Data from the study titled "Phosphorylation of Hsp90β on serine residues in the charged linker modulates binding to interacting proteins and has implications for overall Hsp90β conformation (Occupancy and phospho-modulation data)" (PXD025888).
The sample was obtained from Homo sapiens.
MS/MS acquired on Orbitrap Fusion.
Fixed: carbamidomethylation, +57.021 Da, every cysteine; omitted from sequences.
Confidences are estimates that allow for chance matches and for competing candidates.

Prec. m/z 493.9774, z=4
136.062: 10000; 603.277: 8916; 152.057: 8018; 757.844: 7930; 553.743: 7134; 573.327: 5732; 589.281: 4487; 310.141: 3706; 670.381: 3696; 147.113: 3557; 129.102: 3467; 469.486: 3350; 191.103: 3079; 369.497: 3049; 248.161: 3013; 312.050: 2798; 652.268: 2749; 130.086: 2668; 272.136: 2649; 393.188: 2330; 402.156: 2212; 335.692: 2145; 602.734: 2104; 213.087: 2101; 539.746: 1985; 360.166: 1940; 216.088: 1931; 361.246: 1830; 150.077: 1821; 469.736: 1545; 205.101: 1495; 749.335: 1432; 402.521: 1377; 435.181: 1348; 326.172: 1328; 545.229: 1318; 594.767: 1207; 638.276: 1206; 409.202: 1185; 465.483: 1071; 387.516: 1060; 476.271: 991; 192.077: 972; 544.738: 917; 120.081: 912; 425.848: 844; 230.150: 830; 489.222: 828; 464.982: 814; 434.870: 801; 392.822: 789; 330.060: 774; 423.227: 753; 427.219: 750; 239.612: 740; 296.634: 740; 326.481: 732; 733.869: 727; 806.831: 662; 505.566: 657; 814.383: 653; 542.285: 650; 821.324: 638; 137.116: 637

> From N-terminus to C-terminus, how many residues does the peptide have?
A total of 16 residues.

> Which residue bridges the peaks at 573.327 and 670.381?
The spacing of 97.054 matches proline (P), whose residue mass is 97.053.

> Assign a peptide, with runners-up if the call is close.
{"RDHS(+79.97)NNDREVPPDLTK": "99%"}

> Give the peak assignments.
b10-H3PO4(2+) at 603.277; b13-H3PO4(2+) at 757.844; b9-H3PO4(2+) at 553.743; y5 at 573.327; int PPD at 310.141; y6 at 670.381; y1 at 147.113; y1-H2O at 129.102; precursor-H3PO4(4+) at 469.486; y2 at 248.161; b10(2+) at 652.268; y1-NH3 at 130.086; b2 at 272.136; b9(3+) at 402.156; y6(2+) at 335.692; b9(2+) at 602.734; int PD at 213.087; y3 at 361.246; precursor-H3PO4(4+) iso1 at 469.736; b3(2+) at 205.101; b10(3+) at 435.181; int EVP at 326.172; b3 at 409.202; y4 at 476.271; y2-H2O at 230.150; b8-H3PO4(2+) at 489.222; int EVPP at 423.227; int PDLT at 427.219; b4-H3PO4(2+) at 239.612; b5-H3PO4(2+) at 296.634; y13-H3PO4(2+) at 733.869; b13(2+) at 806.831; b14-H3PO4(2+) at 814.383; b7-H3PO4 at 821.324

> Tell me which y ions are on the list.
y1, y2, y3, y4, y5 and y6.